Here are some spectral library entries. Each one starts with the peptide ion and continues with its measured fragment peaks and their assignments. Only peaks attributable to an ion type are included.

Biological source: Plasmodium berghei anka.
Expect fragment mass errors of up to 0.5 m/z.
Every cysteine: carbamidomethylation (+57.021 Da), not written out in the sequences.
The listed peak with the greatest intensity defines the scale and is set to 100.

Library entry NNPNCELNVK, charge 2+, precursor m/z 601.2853
mz:129.18 ab:59 [y1-H2O]
mz:147.14 ab:49 [y1]
mz:201.17 ab:23 [a2]
mz:212.12 ab:93 [b2-NH3]
mz:228.20 ab:17 [y2-H2O]
mz:229.20 ab:43 [b2]
mz:246.20 ab:25 [y2]
mz:309.16 ab:27 [b3-NH3]
mz:360.23 ab:34 [y3]
mz:473.28 ab:43 [y4]
mz:487.25 ab:54 [y8²⁺]
mz:583.16 ab:17 [b5-NH3]
mz:762.31 ab:47 [y6]
mz:859.36 ab:17 [y7-NH3]
mz:876.34 ab:51 [y7]
mz:877.36 ab:17 [y7 M+1]
mz:973.42 ab:100 [y8]
mz:974.41 ab:40 [y8 M+1]
Conf.: 0.99

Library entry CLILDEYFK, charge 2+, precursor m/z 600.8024
mz:120.18 ab:7 [immonium F]
mz:129.15 ab:12 [y1-H2O]
mz:133.06 ab:11 [a1]
mz:136.09 ab:8 [immonium Y]
mz:147.09 ab:9 [y1]
mz:246.07 ab:100 [a2]
mz:256.08 ab:5 [b2-H2O]
mz:274.11 ab:37 [b2]
mz:294.17 ab:15 [y2]
mz:342.17 ab:6 [y5-H2O²⁺]
mz:387.12 ab:11 [b3]
mz:457.14 ab:11 [y3]
mz:586.12 ab:13 [y4]
mz:591.77 ab:6 [p-H2O²⁺]
mz:701.16 ab:17 [y5]
mz:702.18 ab:6 [y5 M+1]
mz:814.27 ab:39 [y6]
mz:815.25 ab:13 [y6 M+1]
mz:927.32 ab:50 [y7]
mz:928.30 ab:20 [y7 M+1]
mz:1040.33 ab:5 [y8]
Conf.: 0.99

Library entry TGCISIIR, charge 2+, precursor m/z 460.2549
mz:131.16 ab:17 [a2]
mz:158.12 ab:3 [y1-NH3]
mz:159.09 ab:18 [b2]
mz:175.15 ab:23 [y1]
mz:271.16 ab:11 [y2-NH3]
mz:288.19 ab:12 [y2]
mz:291.14 ab:7 [a3]
mz:301.07 ab:4 [b3-H2O]
mz:319.12 ab:21 [b3]
mz:381.28 ab:4 [y6²⁺]
mz:401.23 ab:12 [y3]
mz:451.30 ab:3 [p-H2O²⁺]
mz:471.19 ab:3 [y4-NH3]
mz:488.28 ab:100 [y4]
mz:489.26 ab:21 [y4 M+1]
mz:583.29 ab:3 [y5-H2O]
mz:601.32 ab:74 [y5]
mz:602.33 ab:21 [y5 M+1]
mz:761.29 ab:32 [y6]
mz:762.30 ab:13 [y6 M+1]
mz:818.29 ab:24 [y7]
mz:819.27 ab:11 [y7 M+1]
Conf.: 0.99